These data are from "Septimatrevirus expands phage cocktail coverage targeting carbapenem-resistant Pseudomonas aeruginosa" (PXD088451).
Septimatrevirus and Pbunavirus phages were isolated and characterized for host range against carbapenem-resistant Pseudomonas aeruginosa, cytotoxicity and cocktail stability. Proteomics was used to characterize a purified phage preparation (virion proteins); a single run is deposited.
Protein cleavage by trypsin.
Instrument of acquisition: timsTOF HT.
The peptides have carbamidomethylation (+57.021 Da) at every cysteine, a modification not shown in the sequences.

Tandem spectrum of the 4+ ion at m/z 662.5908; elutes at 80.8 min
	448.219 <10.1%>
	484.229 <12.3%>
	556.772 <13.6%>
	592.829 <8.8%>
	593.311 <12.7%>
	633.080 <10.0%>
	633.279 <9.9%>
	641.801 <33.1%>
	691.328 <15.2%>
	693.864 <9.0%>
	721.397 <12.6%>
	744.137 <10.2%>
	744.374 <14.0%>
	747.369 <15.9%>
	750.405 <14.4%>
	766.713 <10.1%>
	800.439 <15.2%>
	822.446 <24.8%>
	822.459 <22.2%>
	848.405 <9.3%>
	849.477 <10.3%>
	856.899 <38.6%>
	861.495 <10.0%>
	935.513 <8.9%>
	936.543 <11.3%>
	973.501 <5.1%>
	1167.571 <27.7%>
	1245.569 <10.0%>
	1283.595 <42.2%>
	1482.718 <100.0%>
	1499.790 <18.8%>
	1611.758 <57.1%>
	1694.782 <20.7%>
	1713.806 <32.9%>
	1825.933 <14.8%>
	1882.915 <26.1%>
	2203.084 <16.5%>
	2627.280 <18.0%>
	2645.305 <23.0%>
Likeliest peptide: TPPLWGIGLTETVN(+0.98)GHTQFLHDGR (probable, 90%)
Modified residues: deamidation on N14
Monoisotopic mass: 2646.3190 Da
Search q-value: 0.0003
Assignments:
  1482.718 y13
  1611.758 y14
  856.899 y15^2+
  641.801 y11^2+
  1167.571 y10
  1882.915 y17
  822.446 b8
  1694.782 y15-H2O
  691.328 y12^2+
  744.374 y6
  484.229 y4
  633.279 y11-NH3^2+
  848.405 y15-NH3^2+
  973.501 y8